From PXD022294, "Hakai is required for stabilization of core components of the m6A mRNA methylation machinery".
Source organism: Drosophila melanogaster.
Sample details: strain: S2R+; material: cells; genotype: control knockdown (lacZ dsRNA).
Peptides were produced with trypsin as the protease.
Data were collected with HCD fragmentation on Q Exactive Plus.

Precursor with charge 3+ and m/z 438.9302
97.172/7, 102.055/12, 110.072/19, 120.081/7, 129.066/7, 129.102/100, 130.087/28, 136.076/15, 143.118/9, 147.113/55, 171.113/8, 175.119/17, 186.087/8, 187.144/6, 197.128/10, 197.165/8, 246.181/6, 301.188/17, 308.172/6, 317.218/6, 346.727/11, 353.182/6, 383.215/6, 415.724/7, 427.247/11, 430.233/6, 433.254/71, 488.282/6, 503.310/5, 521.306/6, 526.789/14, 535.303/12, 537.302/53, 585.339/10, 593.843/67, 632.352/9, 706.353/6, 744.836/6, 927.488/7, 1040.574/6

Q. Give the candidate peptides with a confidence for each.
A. KLTLQREEAVK (secure)

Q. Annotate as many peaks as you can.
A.
- 102.055: immonium E
- 129.102: y(1)-H2O
- 130.087: y(1)-NH3
- 143.118: int AV-CO
- 147.113: y(1)
- 171.113: int AV
- 246.181: y(2)
- 317.218: y(3)
- 430.233: y(7)²⁺
- 433.254: precursor-NH3³⁺
- 526.789: b(9)-NH3²⁺
- 535.303: b(9)²⁺
- 537.302: y(9)²⁺
- 593.843: y(10)²⁺

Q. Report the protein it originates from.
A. Structural maintenance of chromosomes protein (SMC1, Q9VCD8), residues 446 to 456.